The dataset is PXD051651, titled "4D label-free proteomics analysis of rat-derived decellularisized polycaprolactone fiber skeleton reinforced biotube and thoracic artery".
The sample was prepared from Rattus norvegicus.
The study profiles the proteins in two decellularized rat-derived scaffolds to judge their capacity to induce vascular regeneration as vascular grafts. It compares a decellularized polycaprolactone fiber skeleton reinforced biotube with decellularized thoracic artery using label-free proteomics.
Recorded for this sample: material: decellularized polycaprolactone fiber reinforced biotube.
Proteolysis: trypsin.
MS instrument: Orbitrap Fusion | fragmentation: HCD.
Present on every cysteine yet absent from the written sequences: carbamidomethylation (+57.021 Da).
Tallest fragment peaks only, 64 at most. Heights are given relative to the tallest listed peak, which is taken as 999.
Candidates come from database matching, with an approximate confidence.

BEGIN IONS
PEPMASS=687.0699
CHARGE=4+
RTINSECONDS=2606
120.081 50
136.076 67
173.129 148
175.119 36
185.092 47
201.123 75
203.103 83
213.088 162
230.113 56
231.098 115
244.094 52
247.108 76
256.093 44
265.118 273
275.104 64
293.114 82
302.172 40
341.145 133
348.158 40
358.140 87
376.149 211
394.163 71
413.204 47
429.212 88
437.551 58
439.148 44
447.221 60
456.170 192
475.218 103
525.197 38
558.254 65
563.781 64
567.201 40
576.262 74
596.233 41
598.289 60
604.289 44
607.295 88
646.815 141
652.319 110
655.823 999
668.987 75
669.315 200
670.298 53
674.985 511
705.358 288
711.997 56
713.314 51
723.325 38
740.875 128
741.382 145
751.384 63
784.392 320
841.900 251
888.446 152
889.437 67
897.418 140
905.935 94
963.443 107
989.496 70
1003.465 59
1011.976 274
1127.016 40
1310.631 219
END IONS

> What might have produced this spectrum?
  EYTVTEPDQDSAVPSHTHVYQWR [99%]

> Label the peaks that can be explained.
655.823 -> y10++ | 674.985 -> y17+++ | 784.392 -> y13++ | 705.358 -> y11++ | 1011.976 -> y17++ | 265.118 -> a2+ | 841.900 -> y14++ | 1310.631 -> y10+ | 376.149 -> b3-H2O+ | 456.170 -> PDQD internal | 213.088 -> PD internal | 888.446 -> y6+ | 173.129 -> TV-CO internal | 741.382 -> y12++ M+1 | 646.815 -> y10-H2O++ | 897.418 -> y15-NH3++ | 341.145 -> PDQ internal | 740.875 -> y12++ | 231.098 -> TE internal | 652.319 -> y4+ | 963.443 -> y16++ | 475.218 -> b4-H2O+ | 905.935 -> y15++ | 607.295 -> y9++ | 203.103 -> TE-CO internal | 293.114 -> b2+ | 201.123 -> TV internal | 576.262 -> b5-H2O+ | 394.163 -> b3+ | 989.496 -> y7+ | 136.076 -> immonium Y | 275.104 -> b2-H2O+ | 563.781 -> y8++ | 751.384 -> y5+ | 598.289 -> y9-H2O++ | 1003.465 -> y17-NH3++ | 437.551 -> y10+++ | 244.094 -> DQ internal | 185.092 -> PS internal | 604.289 -> y15+++ | 1127.016 -> y19++ | 302.172 -> TVT internal | 723.325 -> b6+ | 175.119 -> y1+

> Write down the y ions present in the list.
y1, y4, y5, y6, y7, y8, y9, y10, y11, y12, y13, y14, y15, y16, y17 and y19.

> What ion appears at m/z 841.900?
m/z 841.900 corresponds to y14++, i.e. the last 14 residues (DSAVPSHTHVYQWR), charge 2+.